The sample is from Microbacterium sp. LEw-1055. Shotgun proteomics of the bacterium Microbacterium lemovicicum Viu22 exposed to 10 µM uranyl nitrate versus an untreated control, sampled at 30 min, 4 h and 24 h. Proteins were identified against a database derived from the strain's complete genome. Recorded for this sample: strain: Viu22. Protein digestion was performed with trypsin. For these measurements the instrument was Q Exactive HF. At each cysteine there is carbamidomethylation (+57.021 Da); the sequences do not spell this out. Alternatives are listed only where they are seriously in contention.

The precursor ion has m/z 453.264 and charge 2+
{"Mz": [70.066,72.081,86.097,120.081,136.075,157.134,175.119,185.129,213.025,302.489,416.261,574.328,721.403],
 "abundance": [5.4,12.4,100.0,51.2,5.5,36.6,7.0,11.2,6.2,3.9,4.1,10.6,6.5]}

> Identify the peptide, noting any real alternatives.
LAFGTAGLR, 99%

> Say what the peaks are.
86.10 L/I immonium
120.08 F immonium
157.13 a2
185.13 b2
574.33 y6
175.12 y1
721.40 y7
416.26 y4

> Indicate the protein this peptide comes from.
Phosphomannomutase (DC432_00335, A0A2T7WXK1, Microbacterium testaceum), residues 50 to 58; it is shared, with other genes numbering 6.

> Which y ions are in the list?
y1, y4, y6 and y7.